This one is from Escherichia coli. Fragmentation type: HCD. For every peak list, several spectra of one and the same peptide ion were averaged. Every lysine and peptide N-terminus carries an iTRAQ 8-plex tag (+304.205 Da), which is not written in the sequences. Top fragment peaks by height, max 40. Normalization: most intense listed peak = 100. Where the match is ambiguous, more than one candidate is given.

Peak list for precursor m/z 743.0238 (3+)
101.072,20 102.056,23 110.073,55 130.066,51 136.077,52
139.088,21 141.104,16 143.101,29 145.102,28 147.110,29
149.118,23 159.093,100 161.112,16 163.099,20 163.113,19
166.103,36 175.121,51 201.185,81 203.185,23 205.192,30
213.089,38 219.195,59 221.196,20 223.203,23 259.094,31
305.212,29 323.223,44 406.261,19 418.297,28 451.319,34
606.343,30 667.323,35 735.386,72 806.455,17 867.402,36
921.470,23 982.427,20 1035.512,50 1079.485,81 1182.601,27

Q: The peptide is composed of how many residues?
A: 17 amino acid residues.

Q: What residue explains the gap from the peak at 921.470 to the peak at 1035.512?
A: The residue mass of asparagine (N) is 114.043, which matches the gap of 114.042.

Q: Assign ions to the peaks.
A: Imm-E at 102.06; Imm-Y at 136.08; Imm-W at 159.09; y1 at 175.12; intact tag at 305.21; b1 at 406.26; b3 at 606.34; y6 at 667.32; b4 at 735.39; y8 at 867.40; b5 at 921.47; y9 at 982.43; b6 at 1035.51; y10 at 1079.49

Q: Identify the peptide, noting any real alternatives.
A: TAEEWNIPDAEGYANSR [99%]

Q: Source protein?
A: Anaerobic ribonucleoside-triphosphate reductase (nrdD, P28903), residues 246 to 262.

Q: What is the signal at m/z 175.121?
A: The peak at m/z 175.121 is y1: the last residue (R), charge 1+.

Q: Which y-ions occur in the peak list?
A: y1, y6, y8, y9 and y10.